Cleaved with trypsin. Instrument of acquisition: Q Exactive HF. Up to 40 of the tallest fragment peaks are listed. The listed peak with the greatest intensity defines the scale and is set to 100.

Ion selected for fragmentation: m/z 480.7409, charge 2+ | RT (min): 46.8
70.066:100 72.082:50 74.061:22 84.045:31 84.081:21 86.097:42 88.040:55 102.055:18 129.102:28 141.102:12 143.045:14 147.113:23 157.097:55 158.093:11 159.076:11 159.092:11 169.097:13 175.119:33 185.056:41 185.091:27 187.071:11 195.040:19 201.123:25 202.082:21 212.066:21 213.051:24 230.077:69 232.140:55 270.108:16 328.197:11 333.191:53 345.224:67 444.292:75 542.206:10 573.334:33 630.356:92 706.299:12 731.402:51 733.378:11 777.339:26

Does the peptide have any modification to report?
Negative.

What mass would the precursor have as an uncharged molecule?
The expression (m/z − 1.00728) × 2 evaluates to 959.467 Da.

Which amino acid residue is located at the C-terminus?
Residue: arginine (R).

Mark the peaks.
y1	175.12
y2	232.14
y3	345.22
y4	444.29
y5	573.33
y6	630.36
y7	731.40
b2	230.08
y1-NH3	158.09
y3-NH3	328.20
b2-H2O	212.07
b2-NH3	213.05
a1	88.04
a2	202.08
internal-TG	159.08
internal-GE	187.07
immonium V	72.08
immonium T	74.06
immonium E-H2O	84.05
immonium L/I	86.10
immonium E	102.06

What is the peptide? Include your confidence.
DNTGEVLGR
How sure: 0.99

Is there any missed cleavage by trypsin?
Missed cleavages: none.

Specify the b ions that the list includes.
b2.

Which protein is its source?
Heat shock protein 90-1 (B6EBD7), residues 162 to 170 (other genes whose proteins hold it: 1).